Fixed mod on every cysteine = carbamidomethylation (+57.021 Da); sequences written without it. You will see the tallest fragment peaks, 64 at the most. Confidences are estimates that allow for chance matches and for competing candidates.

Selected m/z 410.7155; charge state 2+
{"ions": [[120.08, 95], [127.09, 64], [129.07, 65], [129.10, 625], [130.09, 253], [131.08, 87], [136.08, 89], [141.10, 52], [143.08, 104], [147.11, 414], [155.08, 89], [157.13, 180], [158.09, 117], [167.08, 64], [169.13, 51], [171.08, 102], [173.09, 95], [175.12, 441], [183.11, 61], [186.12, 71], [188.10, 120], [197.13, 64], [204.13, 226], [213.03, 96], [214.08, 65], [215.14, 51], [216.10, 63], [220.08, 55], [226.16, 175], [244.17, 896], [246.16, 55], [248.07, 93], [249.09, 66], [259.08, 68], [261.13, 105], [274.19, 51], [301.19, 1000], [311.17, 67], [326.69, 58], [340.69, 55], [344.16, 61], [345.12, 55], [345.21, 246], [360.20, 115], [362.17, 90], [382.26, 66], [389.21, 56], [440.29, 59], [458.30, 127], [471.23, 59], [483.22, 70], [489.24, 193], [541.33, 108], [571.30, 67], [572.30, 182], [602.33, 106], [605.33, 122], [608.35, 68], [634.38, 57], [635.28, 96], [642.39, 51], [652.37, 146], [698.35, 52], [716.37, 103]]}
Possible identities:
1. NTM[+15.9949]ITPK - 99%
Formula: C34H61N9O12S | Monoisotopic mass: 819.4160 Da | Explained intensity: 39% | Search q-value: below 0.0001 | Precursor neutral mass: 819.416 Da
Interpreted peaks: 147.11: y1, 244.17: y2, 345.21: y3, 458.30: y4, 605.33: y5, 216.10: b2, 129.10: y1-H2O, 130.09: y1-NH3, 226.16: y2-H2O, 440.29: y4-H2O, 541.33: y5-CH4SO, 642.39: y6-CH4SO, 345.12: b3-H2O, 188.10: a2, 344.16: int(TM[+15.9949]I-H2O), 362.17: int(TM[+15.9949]I)

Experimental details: The sample is from Moorella thermoacetica ATCC 39073. Sample details: strain: ATCC 39073. The digesting enzyme was trypsin. Measured on Orbitrap Fusion Lumos (HCD).